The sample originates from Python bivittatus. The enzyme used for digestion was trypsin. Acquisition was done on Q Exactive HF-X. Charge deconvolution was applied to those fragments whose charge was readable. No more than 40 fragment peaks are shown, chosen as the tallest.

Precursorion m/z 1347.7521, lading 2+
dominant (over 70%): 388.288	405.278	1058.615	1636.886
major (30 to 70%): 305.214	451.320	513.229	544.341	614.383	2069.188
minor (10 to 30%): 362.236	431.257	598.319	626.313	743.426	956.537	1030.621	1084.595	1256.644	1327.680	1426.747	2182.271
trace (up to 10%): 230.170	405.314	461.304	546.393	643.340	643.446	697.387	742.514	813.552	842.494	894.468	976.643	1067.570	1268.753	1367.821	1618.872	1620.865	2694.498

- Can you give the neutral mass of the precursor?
  Result 2693.490 Da; calc: (m/z − 1.00728) × 2.

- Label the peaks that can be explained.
  y1 +K[+304.2071]	451.32
y2 +Y	614.38
y3 +E	743.43
y4 +V	842.49
y5 +N	956.54
y6 +Q	1084.60
y8 +GD	1256.64
y9 +A	1327.68
y10 +V	1426.75
y12 +PI	1636.89
y13 +K[+304.2071]	2069.19
y14 +L	2182.27
b1 +[+304.2071]-G	362.24
b2 +C[+47.9847]	513.23
b3 +L	626.31
b4 +K[+304.2071]	1058.62
b6 +PI	1268.75
b7 +V	1367.82
y6-NH3	1067.57
y12-H2O	1618.87
a3	598.32
a4	1030.62
prec	2694.50
int LK[+304.2071]	546.39
int LK[+304.2071]P	643.45
int C[+47.9847]LK[+304.2071]	697.39
int K[+304.2071]PIV	742.51
intact tag	305.21

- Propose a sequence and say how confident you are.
  [+304.2071]-GC[+47.9847]LK[+304.2071]PIVAGDQNVEYK[+304.2071]
Estimated confidence: 90%